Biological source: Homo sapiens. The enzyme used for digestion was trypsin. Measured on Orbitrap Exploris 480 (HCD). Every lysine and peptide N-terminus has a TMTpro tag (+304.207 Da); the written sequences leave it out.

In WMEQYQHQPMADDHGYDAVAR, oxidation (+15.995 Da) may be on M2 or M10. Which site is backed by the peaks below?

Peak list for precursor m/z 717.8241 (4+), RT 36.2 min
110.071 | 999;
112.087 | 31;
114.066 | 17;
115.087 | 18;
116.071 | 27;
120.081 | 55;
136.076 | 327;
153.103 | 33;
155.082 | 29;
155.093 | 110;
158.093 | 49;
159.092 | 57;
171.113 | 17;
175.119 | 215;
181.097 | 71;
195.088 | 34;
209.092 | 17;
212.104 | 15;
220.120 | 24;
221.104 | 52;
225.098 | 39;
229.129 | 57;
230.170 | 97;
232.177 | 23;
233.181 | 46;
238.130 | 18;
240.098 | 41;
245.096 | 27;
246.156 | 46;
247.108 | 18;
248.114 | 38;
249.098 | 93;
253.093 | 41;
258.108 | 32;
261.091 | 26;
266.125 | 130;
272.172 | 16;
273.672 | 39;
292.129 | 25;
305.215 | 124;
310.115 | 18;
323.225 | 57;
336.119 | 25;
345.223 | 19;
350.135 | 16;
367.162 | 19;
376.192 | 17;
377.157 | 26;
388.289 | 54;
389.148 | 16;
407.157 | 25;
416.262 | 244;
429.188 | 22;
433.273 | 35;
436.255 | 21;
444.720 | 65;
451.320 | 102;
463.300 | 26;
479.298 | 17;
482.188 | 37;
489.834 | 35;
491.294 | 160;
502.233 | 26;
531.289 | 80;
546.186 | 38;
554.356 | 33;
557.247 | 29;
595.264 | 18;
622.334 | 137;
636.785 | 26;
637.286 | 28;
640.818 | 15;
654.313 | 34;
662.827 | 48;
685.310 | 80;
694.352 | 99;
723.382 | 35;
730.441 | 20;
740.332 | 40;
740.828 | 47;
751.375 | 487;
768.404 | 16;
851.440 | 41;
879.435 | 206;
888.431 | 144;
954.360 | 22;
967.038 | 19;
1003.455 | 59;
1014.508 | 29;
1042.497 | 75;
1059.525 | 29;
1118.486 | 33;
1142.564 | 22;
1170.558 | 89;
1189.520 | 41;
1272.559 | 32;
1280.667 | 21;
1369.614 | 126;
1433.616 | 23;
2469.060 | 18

Evidence: b2+ at 622.334, b4+ at 879.435 and b6+ at 1170.558. Fits M10. Does not fit M2. The modification resides on M10; written in full, WMEQYQHQPM(ox)ADDHGYDAVAR.

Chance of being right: 99%
Explained peaks:
ion	m/z
imm. H	110.071
imm. R-NH3	112.087
imm. Y	136.076
y1-NH3+	158.093
imm. W	159.092
int(AV)	171.113
y1+	175.119
int(HG)	195.088
int(DH-CO)	225.098
y2-NH3+	229.129
int(QH-CO)	238.130
int(EQ-H2O)	240.098
int(PM(ox))	245.096
y2+	246.156
int(DH)	253.093
int(EQ)	258.108
int(ME)	261.091
int(QH)	266.125
int(QY)	292.129
intact tag	305.215
int(DHG)	310.115
int(GYD)	336.119
y3+	345.223
int(YDA)	350.135
y7++	376.192
int(MEQ)	389.148
int(GYDA)	407.157
y4+	416.262
int(YQH)	429.188
y8++	444.720
a1+	463.300
b1+	491.294
y9++	502.233
y5+	531.289
int(PM(ox)ADD)	546.186
int(QYQH)	557.247
y11++	595.264
b2+	622.334
b7++	654.313
y6+	694.352
a3+	723.382
b3+	751.375
a4+	851.440
b4+	879.435
y8+	888.431
y9+	1003.455
a5+	1014.508
b5+	1042.497
y10+	1118.486
a6+	1142.564
b6+	1170.558
y11+	1189.520
y12-CH4SO+	1272.559
y13-CH4SO+	1369.614
y13+	1433.616